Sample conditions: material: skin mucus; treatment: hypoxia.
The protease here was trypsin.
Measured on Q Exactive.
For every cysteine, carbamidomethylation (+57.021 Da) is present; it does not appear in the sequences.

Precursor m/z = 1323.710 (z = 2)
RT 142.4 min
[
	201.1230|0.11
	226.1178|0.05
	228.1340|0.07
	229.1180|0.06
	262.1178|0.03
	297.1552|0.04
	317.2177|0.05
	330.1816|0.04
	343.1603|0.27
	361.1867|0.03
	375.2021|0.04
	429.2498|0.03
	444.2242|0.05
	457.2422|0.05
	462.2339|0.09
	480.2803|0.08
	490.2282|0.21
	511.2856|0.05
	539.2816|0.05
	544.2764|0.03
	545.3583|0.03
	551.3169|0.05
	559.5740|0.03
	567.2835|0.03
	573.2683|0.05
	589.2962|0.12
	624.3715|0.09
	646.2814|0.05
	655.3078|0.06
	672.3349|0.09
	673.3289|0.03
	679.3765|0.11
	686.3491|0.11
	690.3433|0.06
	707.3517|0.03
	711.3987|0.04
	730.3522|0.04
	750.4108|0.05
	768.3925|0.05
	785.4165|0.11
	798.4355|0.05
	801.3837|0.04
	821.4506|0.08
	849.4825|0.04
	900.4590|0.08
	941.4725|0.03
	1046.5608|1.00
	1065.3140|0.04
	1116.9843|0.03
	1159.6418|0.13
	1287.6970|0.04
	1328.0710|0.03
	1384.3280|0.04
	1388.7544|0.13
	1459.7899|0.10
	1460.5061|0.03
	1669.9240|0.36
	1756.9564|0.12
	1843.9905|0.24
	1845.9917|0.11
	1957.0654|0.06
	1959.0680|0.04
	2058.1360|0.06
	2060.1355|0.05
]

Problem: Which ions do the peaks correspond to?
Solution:
  317.2177 y3 +AVK
  480.2803 y4 +Y
  551.3169 y5 +A
  679.3765 y7 +GA
  750.4108 y8 +A
  821.4506 y9 +A
  1046.5608 y11 +PQ
  1159.6418 y12 +I
  1287.6970 y13 +Q
  1388.7544 y14 +T
  1459.7899 y15 +A
  1669.9240 y17 +PL
  1756.9564 y18 +S
  1843.9905 y19 +S
  1957.0654 y20 +I
  2058.1360 y21 +T
  229.1180 b2 +DL
  343.1603 b3 +N
  490.2282 b4 +F
  589.2962 b5 +V
  690.3433 b6 +T
  672.3349 b6-H2O
  785.4165 b7-H2O
  201.1230 a2
  462.2339 a4
  226.1178 int. PQ
  228.1340 int. LN
  262.1178 int. NF
  297.1552 int. PQA
  361.1867 int. NFV
  375.2021 int. LNF
  511.2856 int. PLATQ
  624.3715 int. PLATQI

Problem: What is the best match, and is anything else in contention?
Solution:
- DLNFVTISSPLATQIPQAAGAAYAVK (confidence 0.99)